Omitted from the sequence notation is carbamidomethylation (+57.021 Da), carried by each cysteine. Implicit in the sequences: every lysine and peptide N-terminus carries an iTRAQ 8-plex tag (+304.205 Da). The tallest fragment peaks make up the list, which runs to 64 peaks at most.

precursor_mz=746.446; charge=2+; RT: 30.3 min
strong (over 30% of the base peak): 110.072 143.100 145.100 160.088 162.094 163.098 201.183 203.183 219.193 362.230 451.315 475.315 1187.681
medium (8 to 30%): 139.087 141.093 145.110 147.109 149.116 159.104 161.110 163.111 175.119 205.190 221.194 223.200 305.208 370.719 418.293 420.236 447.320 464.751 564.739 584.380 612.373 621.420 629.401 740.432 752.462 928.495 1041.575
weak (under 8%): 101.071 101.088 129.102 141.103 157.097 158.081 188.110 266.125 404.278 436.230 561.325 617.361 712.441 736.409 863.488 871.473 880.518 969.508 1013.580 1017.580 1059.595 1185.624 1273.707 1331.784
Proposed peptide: GLHQMGIK
Probability: 99%
PTMs: only the fixed ones; Chemical formula: C52[13C]14H114N18[15N]2O16S; Theoretical neutral mass: 1490.8853 Da; Share of listed intensity explained: 36%; Cleavages seen: 7 of 7; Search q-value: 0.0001; Taxon: Homo sapiens
Fragment ions:
362.230 → b1
451.315 → y1
475.315 → b2
110.072 → imm. H
612.373 → b3
447.320 → a2
740.432 → b4
584.380 → a3
305.208 → intact tag
928.495 → b6
621.420 → y3
752.462 → y4
370.719 → b4++
464.751 → b6++
1041.575 → b7
1017.580 → y6
871.473 → b5
1013.580 → a7
712.441 → a4
863.488 → y5-NH3
880.518 → y5
101.071 → imm. Q

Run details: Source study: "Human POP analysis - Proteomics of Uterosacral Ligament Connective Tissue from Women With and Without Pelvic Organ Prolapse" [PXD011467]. The specimen is from Homo sapiens. Sample conditions: material: uterosacral ligament connective tissue. Protease used: trypsin. Instrument = Q Exactive.